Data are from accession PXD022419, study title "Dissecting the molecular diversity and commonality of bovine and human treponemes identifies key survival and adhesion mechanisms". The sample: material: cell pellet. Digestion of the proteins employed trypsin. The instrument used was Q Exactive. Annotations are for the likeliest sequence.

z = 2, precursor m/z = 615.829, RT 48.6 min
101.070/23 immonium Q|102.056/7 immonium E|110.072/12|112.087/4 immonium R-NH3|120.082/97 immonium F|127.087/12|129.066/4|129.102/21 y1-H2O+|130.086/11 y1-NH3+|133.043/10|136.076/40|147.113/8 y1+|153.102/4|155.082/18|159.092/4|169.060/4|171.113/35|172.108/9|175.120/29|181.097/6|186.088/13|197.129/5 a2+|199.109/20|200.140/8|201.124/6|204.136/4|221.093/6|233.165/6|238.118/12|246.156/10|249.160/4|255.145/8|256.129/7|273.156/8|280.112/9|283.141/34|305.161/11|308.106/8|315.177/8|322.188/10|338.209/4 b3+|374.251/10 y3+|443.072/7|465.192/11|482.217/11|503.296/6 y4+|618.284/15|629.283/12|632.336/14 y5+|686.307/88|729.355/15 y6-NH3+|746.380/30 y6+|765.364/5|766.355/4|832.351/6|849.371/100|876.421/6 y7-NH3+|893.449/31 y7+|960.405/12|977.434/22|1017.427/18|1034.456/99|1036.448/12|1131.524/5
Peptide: [Gln->pyro-Glu]-QLIFNEEARK
Estimated confidence: 0.50
Other possibilities: [Gln->pyro-Glu]-QLLFNEEARK, probability 0.50
The I/L forms fit the peaks equally well.
Precursor neutral mass: 1229.643 Da
Probably mixed in: TPGQYGFC[Carbamidomethyl]FR (2+, m/z 616.78): y1+ 175.120, b2+ 199.109, b3+ 256.129, y2+ 322.188, y3+ 482.217, y4+ 629.283, y5+ 686.307, y6+ 849.371, y7+ 977.434, y8+ 1034.456